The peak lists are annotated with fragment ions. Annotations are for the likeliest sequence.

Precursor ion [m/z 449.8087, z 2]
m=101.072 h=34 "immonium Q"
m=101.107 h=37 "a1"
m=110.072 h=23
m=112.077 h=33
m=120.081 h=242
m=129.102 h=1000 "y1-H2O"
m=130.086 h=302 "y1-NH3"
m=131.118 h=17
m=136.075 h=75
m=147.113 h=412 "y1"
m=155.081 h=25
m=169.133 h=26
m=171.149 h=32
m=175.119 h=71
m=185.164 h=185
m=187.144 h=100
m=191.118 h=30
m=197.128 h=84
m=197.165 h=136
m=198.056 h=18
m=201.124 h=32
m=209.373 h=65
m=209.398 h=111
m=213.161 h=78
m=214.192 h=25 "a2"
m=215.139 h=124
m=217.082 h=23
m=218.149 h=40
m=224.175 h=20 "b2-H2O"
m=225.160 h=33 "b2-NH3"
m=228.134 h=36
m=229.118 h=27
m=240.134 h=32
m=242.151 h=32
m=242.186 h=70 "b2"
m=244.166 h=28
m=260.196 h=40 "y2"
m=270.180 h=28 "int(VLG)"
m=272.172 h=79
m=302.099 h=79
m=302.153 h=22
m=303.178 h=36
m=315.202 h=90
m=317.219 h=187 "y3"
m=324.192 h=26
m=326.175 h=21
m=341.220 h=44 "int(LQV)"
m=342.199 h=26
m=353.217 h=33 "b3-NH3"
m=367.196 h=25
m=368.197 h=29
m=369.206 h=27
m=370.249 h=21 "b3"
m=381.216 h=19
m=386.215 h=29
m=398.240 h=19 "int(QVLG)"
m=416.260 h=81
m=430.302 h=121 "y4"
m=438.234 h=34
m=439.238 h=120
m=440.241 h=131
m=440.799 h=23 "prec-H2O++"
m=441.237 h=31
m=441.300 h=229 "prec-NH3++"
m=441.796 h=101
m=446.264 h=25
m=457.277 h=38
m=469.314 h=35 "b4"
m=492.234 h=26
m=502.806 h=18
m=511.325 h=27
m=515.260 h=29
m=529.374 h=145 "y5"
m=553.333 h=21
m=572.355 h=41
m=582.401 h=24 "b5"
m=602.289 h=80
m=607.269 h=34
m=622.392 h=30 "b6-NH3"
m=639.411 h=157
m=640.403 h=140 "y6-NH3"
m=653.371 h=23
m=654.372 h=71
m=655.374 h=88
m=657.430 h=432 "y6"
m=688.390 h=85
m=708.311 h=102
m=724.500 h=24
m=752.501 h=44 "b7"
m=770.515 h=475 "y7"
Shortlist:
1. KLQVLGLK, probability 0.99
Calculated monoisotopic mass: 897.6011 Da
Precursor error: +1.9 ppm
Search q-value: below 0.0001
From protein: Acetate kinase (ackA, A0A3S6QMF0)
Protein positions: 342-349
Order not shown by the fragments: none

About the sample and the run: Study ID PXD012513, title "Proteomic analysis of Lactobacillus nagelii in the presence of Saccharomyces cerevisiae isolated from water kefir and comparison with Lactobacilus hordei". Recorded for this sample: organism: Liquorilactobacillus hordei; strain: TMW 1.1822; material: whole culture cells; treatment: none (single culture); time: 10 hour; medium: water kefir medium. Enzyme: trypsin. These are HCD spectra acquired on Q Exactive HF.